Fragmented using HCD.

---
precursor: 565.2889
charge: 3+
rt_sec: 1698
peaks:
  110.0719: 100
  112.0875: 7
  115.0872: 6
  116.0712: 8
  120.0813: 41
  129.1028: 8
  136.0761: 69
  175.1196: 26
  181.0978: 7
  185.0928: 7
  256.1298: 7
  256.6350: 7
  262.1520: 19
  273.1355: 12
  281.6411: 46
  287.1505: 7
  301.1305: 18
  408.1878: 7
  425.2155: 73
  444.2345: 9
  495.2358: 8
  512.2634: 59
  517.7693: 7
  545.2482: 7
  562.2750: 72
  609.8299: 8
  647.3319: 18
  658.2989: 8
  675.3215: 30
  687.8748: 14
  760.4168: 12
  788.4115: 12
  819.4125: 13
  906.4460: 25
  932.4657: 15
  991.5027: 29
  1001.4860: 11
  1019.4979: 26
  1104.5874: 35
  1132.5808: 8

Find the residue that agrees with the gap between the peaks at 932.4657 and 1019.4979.
Between the peaks lies a gap of 87.0322, matching serine (S), for which the residue mass is 87.0320.

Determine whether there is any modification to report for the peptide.
Yes (cyclisation to pyroglutamate on the N-terminus).

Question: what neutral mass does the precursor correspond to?
The value is 1692.845 Da, the product of (m/z − 1.00728) and 3.

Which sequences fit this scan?
[Gln->pyro-Glu]-QPFRYISGSIHYSR (99%)

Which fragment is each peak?
175.1196 = y1+ | 262.1520 = y2+ | 425.2155 = y3+ | 562.2750 = y4+ | 281.6411 = y4++ | 819.4125 = y7+ | 906.4460 = y8+ | 512.2634 = b4+ | 256.6350 = b4++ | 675.3215 = b5+ | 788.4115 = b6+ | 932.4657 = b8+ | 1019.4979 = b9+ | 1132.5808 = b10+ | 408.1878 = y3-NH3+ | 545.2482 = y4-NH3+ | 495.2358 = b4-NH3+ | 658.2989 = b5-NH3+ | 1001.4860 = b9-H2O+ | 181.0978 = a2+ | 647.3319 = a5+ | 760.4168 = a6+ | 991.5027 = a9+ | 1104.5874 = a10+ | 273.1355 = internal HY-CO | 301.1305 = internal HY | 110.0719 = immonium H | 112.0875 = immonium R-NH3 | 120.0813 = immonium F | 136.0761 = immonium Y